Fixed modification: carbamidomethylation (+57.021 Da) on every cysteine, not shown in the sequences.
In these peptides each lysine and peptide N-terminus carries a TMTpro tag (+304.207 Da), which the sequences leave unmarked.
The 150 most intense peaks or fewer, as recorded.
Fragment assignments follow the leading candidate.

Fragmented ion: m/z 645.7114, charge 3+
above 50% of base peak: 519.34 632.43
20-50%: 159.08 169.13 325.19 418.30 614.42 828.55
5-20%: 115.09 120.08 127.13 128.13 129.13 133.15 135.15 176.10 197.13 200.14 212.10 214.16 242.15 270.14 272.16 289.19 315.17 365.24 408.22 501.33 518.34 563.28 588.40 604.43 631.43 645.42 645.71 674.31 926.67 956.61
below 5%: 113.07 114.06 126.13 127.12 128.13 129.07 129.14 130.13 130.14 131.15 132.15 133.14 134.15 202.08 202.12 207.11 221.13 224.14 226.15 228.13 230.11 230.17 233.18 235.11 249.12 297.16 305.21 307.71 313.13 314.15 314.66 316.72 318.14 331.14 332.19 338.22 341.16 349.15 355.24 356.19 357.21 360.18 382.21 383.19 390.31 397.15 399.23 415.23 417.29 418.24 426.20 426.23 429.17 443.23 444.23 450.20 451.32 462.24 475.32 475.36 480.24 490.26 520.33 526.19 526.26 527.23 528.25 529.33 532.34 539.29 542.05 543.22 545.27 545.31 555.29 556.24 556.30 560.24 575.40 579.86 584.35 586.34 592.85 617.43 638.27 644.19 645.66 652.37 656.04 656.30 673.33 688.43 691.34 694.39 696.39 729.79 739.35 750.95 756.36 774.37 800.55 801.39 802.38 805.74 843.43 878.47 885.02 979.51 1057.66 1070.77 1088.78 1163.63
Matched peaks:
176.10: y1+ +R[Deamidated]
289.19: y2+ +I
878.47: y7+
979.51: y8+ +T
490.26: y8++
418.30: b1+ +I
519.34: b2+ +T
632.43: b3+ +I
828.55: b5+ +PV
956.61: b6+ +Q
1057.66: b7+ +T
159.08: y1-NH3+
272.16: y2-NH3+
399.23: y3-H2O+
501.33: b2-H2O+
614.42: b3-H2O+
390.31: a1+
604.43: a3+
800.55: a5+
645.71: parent+++
169.13: internal-PV-CO
197.13: internal-PV
200.14: internal-VQ-CO
202.08: internal-SN
202.12: internal-QT-CO
207.11: internal-FS-CO
212.10: internal-QT-H2O
214.16: internal-LQ-CO
221.13: internal-TF-CO
228.13: internal-VQ
230.11: internal-QT
235.11: internal-FS
242.15: internal-LQ
249.12: internal-TF
297.16: internal-SNL-H2O
315.17: internal-SNL
325.19: internal-PVQ
331.14: internal-FSN-H2O
349.15: internal-FSN
355.24: internal-LQI
356.19: internal-NLQ
426.23: internal-PVQT
443.23: internal-SNLQ
450.20: internal-TFSN
462.24: internal-FSNL
120.08: imm. F
305.21: cleaved tag
126.13: reporter ion
127.12: reporter ion
127.13: reporter ion
128.13: reporter ion
128.13: reporter ion
129.13: reporter ion
129.14: reporter ion
130.13: reporter ion
130.14: reporter ion
131.15: reporter ion
132.15: reporter ion
133.14: reporter ion
133.15: reporter ion
134.15: reporter ion
135.15: reporter ion
First choice: ITIPVQTFSNLQIR[Deamidated] (confidence 90%)
PTMs: citrullination on R14; Calculated monoisotopic mass: 1934.1162 Da; Explained intensity: 70%; Species: Homo sapiens; Order not shown by the fragments: P4-V5, F8-Q12

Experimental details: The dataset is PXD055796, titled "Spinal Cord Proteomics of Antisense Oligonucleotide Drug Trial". Origin (species): Homo sapiens. Conditions of this sample: run type: fraction series; material: spinal cord tissue; extract: high-pH reversed-phase peptide fraction; fraction: 25. Digestion of the proteins employed trypsin. Fragment spectra were generated by HCD and measured on Orbitrap Astral.